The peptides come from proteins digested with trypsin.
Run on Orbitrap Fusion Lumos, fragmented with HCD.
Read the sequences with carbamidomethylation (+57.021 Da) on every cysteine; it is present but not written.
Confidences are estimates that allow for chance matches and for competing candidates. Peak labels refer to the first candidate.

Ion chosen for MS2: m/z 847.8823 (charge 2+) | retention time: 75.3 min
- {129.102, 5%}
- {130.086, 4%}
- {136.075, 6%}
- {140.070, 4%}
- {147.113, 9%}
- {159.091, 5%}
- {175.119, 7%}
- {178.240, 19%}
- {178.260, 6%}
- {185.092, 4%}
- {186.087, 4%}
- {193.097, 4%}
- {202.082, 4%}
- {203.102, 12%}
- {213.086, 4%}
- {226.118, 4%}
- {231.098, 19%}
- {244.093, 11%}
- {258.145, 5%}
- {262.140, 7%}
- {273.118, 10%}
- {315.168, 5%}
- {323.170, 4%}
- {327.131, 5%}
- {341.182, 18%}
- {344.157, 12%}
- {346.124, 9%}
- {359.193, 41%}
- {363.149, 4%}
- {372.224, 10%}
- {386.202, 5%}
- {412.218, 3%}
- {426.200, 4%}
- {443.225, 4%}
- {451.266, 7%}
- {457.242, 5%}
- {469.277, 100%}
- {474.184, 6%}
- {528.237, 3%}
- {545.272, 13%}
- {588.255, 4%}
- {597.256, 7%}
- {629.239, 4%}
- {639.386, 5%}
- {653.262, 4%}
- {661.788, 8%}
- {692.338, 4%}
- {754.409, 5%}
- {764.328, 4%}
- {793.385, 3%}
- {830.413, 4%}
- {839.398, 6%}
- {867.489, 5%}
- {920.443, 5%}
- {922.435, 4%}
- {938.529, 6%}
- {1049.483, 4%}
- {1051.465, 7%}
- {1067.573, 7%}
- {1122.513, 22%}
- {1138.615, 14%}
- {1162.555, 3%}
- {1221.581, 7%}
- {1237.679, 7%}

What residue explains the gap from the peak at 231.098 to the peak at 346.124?
The match is aspartate (D): gap 115.026, residue mass 115.027.

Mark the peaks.
129.10: y1-H2O | 130.09: y1-NH3 | 147.11: y1 | 159.09: immonium W | 203.10: a2 | 213.09: b2-H2O | 231.10: b2 | 262.14: y2 | 341.18: y3-H2O | 346.12: b3 | 359.19: y3 | 474.18: b4 | 545.27: y4 | 692.34: y5 | 793.39: y6 | 922.44: y7 | 1051.47: y8 | 1122.51: y9 | 1221.58: y10

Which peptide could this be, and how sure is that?
TEDQVAEETFWPDK [0.99]
Likely also present: ISNAAVAEALDGLPPQK (2+, m/z 847.46): 315.17: b3 | 372.22: y3 | 386.20: b4 | 457.24: b5 | 469.28: y4 | 639.39: y6 | 754.41: y7 | 867.49: y8 | 938.53: y9 | 1067.57: y10 | 1138.62: y11 | 1237.68: y12